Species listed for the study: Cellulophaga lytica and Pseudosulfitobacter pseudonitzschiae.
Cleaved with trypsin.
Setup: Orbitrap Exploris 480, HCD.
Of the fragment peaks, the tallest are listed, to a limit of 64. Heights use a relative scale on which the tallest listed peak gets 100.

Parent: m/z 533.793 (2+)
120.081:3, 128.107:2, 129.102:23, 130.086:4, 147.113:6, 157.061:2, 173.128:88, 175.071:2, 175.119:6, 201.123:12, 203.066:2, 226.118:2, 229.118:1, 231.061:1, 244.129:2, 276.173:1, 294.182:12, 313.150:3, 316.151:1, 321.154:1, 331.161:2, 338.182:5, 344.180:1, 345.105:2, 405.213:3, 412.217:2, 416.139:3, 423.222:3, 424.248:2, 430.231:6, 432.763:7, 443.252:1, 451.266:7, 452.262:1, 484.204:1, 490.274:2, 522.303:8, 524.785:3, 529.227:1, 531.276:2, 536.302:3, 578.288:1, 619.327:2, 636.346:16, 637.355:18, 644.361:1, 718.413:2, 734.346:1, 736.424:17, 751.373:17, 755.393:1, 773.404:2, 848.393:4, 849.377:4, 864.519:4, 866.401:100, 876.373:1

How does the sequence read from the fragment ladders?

The precursor ion (m/z 533.793, charge 2+) has a neutral mass of 1065.571 Da.

The y-ion series, read from the C-terminus, with a start of 19.018 (water plus a proton):
y1 147.113: +128.095 = K
y2 294.182: +147.069 = F
y3 423.222: +129.040 = E
y4 536.302: +113.080 = L/I
y5 637.355: +101.053 = T
y6 736.424: +99.069 = V
y7 864.519: +128.095 = K
What is left from the last y ion to MH+: 202.06 = tentatively A + M, or C + V, or D + S, order unknown

b series, read from the N-terminus, beginning at a proton (1.007):
b2 203.066: +202.059 = tentatively A + M, or C + V, or D + S, order unknown
b3 331.161: +128.095 = K
b4 430.231: +99.070 = V
b5 531.276: +101.045 = T
b6 644.361: +113.085 = L/I
b7 773.404: +129.043 = E
From the last b ion to the whole peptide (MH+ - H2O): 275.16 = tentatively F + K, order unknown

Putting the steps together: (202.059 Da)KVTLEFK. This is not a full sequence. I and L are not distinguished.

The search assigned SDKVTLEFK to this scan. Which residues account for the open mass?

202.059: SD, 202.059 by calculation
Peptide mass: 1065.571 Da (calculated).

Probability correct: 99%
Assigned peaks: 129.102 is y1-H2O; 637.355 is y5; 736.424 is y6; 294.182 is y2; 432.763 is y7++; 147.113 is y1; 430.231 is b4; 864.519 is y7; 130.086 is y1-NH3; 524.785 is parent-H2O++; 120.081 is F immonium; 536.302 is y4; 423.222 is y3; 405.213 is y3-H2O; 313.150 is b3-H2O; 412.217 is b4-H2O; 331.161 is b3; 490.274 is y8++; 203.066 is b2; 773.404 is b7; 424.248 is y7-NH3++; 175.071 is a2; 531.276 is b5; 718.413 is y6-H2O; 344.180 is internal TLE; 644.361 is b6; 443.252 is internal VTLE; 755.393 is b7-H2O; 276.173 is y2-H2O